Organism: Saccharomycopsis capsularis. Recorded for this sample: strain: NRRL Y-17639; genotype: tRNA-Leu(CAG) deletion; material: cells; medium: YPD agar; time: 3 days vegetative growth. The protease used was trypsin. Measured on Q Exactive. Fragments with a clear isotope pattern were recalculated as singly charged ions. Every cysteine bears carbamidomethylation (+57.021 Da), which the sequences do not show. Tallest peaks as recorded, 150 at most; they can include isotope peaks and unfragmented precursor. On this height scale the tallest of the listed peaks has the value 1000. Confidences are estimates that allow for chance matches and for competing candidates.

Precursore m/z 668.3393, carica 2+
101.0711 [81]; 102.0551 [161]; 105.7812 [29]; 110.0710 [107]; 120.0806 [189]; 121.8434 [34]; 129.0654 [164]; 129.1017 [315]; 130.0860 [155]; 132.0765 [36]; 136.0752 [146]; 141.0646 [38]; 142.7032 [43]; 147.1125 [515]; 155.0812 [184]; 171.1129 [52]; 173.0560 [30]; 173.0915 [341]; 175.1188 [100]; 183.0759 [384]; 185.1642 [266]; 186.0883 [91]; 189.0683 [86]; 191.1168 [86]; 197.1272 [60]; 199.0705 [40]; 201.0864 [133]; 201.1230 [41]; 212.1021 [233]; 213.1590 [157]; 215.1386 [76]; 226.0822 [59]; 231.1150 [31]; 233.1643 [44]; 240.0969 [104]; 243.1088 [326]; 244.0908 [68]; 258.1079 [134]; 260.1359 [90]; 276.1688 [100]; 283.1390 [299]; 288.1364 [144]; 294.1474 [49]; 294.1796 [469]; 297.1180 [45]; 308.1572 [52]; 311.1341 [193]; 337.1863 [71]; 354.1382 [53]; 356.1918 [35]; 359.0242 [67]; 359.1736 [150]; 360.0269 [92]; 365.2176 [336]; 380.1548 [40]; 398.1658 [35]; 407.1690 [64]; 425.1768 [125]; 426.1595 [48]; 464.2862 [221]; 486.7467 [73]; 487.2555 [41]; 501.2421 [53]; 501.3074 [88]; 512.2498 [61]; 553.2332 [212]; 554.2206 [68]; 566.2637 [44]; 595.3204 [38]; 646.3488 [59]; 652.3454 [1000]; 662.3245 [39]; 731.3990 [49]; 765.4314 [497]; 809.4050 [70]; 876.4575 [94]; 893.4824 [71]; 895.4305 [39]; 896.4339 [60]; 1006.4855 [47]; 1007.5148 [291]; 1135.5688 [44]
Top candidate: EAGANQIGMVAFK, high
Formula: C58H94N16O18S | Monoisotopic mass: 1334.6653 Da | Intensity explained: 64% | Bonds covered: 10 of 12 | Measured neutral mass: 1334.664 Da
Peak labels: 147.1125 is y1; 294.1796 is y2; 365.2176 is y3; 464.2862 is y4; 595.3204 is y5; 652.3454 is y6; 765.4314 is y7; 893.4824 is y8; 201.0864 is b2; 258.1079 is b3; 129.1017 is y1-H2O; 130.0860 is y1-NH3; 276.1688 is y2-H2O; 876.4575 is y8-NH3; 183.0759 is b2-H2O; 240.0969 is b3-H2O; 311.1341 is b4-H2O; 425.1768 is b5-H2O; 426.1595 is b5-NH3; 553.2332 is b6-H2O; 554.2206 is b6-NH3; 102.0551 is a1; 173.0915 is a2; 129.0654 is int AG; 171.1129 is int IG; 186.0883 is int AN; 189.0683 is int GM; 231.1150 is int MV; 243.1088 is int NQ; 288.1364 is int GMV; 356.1918 is int NQI; 359.1736 is int GMVA; 101.0711 is imm(Q); 120.0806 is imm(F)